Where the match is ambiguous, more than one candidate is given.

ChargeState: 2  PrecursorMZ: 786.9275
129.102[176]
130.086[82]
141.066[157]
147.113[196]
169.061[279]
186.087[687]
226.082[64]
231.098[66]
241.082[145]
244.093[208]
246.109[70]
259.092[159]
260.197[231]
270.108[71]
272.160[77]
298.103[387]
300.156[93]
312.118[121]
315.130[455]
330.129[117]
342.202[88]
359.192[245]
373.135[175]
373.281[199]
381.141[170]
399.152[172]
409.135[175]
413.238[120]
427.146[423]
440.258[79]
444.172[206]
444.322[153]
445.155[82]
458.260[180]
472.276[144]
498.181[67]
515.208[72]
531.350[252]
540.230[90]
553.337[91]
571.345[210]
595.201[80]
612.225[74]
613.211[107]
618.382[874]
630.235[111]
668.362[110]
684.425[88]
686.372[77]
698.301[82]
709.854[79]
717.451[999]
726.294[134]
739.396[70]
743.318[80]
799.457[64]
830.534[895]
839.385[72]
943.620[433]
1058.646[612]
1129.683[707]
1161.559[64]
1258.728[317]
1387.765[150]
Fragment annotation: y1 +K = 147.113, y2 +I = 260.197, y3 +L = 373.281, y4 +A = 444.322, y5 +S = 531.350, y6 +S = 618.382, y7 +V = 717.451, y8 +L = 830.534, y9 +L = 943.620, y10 +D = 1058.646, y11 +A = 1129.683, y12 +E = 1258.728, y13 +E = 1387.765, b2 +AN = 186.087, b3 +E = 315.130, b4 +E = 444.172, b5 +A = 515.208, b6 +D = 630.235, b7 +L = 743.318, y1-18 = 129.102, y1-17 = 130.086, b2-17 = 169.061, b3-17 = 298.103, b4-17 = 427.146, b5-17 = 498.181, b6-18 = 612.225, b6-17 = 613.211, b7-17 = 726.294, b8-17 = 839.385, int. NE-18 = 226.082, int. EE-28 = 231.098, int. EE-18 = 241.082, int. NE = 244.093, int. SSA = 246.109, int. EE = 259.092, int. SAL = 272.160, int. ADL = 300.156, int. EEA-18 = 312.118, int. EEA = 330.129, int. DLL = 342.202, int. SSAL = 359.192, int. NEE = 373.135, int. ADLL = 413.238, int. EEAD = 445.155
Best candidate: ANEEADLLVSSALIK, almost certain, 99%
PTMs: none | Monoisotopic mass: 1571.8407 Da | Matched intensity: 83% | Observed mass: 1571.840 Da

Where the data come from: The sample: run type: standard. Fragmentation mode: HCD. The sample consists of synthetic peptides.